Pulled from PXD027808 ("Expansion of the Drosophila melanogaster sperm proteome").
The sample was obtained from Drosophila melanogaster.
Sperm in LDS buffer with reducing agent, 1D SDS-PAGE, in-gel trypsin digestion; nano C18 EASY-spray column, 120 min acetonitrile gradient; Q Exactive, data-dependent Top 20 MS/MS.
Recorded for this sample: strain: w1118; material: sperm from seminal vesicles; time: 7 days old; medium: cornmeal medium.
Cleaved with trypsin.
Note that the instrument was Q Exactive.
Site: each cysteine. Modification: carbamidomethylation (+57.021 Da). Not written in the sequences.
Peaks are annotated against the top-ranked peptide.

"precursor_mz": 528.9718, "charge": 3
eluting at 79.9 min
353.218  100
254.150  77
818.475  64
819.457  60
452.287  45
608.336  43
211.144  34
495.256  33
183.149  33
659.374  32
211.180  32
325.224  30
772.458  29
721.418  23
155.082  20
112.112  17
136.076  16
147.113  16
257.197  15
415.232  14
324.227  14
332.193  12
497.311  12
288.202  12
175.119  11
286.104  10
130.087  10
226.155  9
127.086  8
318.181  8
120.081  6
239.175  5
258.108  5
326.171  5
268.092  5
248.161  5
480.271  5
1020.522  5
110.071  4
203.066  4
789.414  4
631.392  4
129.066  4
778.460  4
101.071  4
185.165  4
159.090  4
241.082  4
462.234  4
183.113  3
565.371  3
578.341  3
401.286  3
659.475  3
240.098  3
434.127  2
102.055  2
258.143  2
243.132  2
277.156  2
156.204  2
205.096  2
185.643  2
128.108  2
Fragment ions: {"147.113": "y1 +K", "332.193": "y3 +GQ", "495.256": "y4 +Y", "608.336": "y5 +L", "721.418": "y6 +L", "818.475": "y7 +P", "155.082": "b2 +[+26.0157]-AG", "254.150": "b3 +V", "353.218": "b4 +V", "452.287": "b5 +V", "565.371": "b6 +L", "130.087": "y1-NH3", "258.143": "y2-NH3", "127.086": "a2", "226.155": "a3", "325.224": "a4", "183.149": "internal PL-CO", "203.066": "internal SD", "211.144": "internal PL", "277.156": "internal LY", "324.227": "internal PLL", "326.171": "internal DPL", "462.234": "internal LYGQ", "101.071": "immonium Q", "136.076": "immonium Y"}
Putative peptide: [+26.0157]-AGVVVLSDPLLYGQK
Match confidence: highly likely
Next best: none
PTMs: an acetaldehyde adduct on the N-terminus; Calculated monoisotopic mass: 1583.8923 Da; Precursor error: +0.8 ppm; Intensity explained: 64%; Bond coverage: 11 of 14; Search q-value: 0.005; Species: Drosophila melanogaster; Neutral mass: 1583.894 Da; Residues whose order the peaks leave open: A1-G2, S7-D8, G13-Q14